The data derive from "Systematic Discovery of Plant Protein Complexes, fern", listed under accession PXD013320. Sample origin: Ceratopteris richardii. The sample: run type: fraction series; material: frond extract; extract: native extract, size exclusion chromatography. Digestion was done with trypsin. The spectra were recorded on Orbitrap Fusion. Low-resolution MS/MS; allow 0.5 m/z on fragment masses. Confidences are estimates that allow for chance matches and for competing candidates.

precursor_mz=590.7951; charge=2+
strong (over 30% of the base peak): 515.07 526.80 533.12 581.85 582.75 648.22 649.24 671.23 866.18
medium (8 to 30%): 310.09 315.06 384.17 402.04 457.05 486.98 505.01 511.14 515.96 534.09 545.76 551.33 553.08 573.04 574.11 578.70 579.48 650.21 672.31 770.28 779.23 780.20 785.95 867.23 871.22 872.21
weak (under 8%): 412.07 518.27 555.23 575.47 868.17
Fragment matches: y2+ 310.09, y4+ 551.33, y5+ 648.22, y6+ 779.23, y7+ 866.18, y8++ 526.80, y9++ 555.23, b3+ 315.06, b4+ 402.04, b5+ 533.12, b8+ 871.22, b5-H2O+ 515.07, precursor-H2O++ 581.85, b5-H2O+ 13C 515.96, b5+ 13C 534.09, y5+ 13C 649.24, y6+ 13C 780.20, y7+ 13C 867.23, b8+ 13C 872.21
Peptide: AGWSMPLQYK
Est. probability: 0.99
Formula: C55H81N13O14S
Calculated monoisotopic mass: 1179.5747 Da
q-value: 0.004
Measured neutral mass: 1179.576 Da
Residues the ladder does not order: L7-Q8, Y9-K10